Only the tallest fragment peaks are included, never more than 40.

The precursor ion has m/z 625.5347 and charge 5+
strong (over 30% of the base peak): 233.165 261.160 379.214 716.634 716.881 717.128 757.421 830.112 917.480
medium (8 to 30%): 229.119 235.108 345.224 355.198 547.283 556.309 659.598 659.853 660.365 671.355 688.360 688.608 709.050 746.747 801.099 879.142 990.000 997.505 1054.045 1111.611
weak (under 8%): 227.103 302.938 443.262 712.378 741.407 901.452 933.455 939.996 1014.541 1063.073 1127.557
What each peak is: 233.17: a2, 757.42: y7, 917.48: y25^3, 379.21: y7^2, 261.16: b2, 830.11: y23^3, 547.28: y5, 709.05: y20^3, 345.22: y3, 746.75: y21^3, 801.10: y22^3, 660.37: y6, 671.36: y19^3, 235.11: int. FS, 229.12: int. ID, 1111.61: y10, 556.31: y10^2, 355.20: int. PEK, 1063.07: y20^2, 443.26: y8^2, 227.10: int. PE
Top candidate: FLIDFSYLLSKREGQAGSPEKPLSDLGR (99%)
Formula: C141H223N37O43; Theoretical neutral mass: 3122.6400 Da; Precursor error: -0.9 ppm; Matched intensity: 65%; Bonds covered: 13 of 27; Protein's organism: Homo sapiens; Observed mass: 3122.637 Da; Order not fixed by the main ion series: F1-L2, D4-F5, S10-S18, P19-E20, S24-D25, L26-R28

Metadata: Source organism: Homo sapiens. Sample details: strain: HEK293; material: cells; extract: FLAG immunoprecipitation. Proteins were subjected to digestion with trypsin. Instrument: Q Exactive HF (fragmentation by HCD).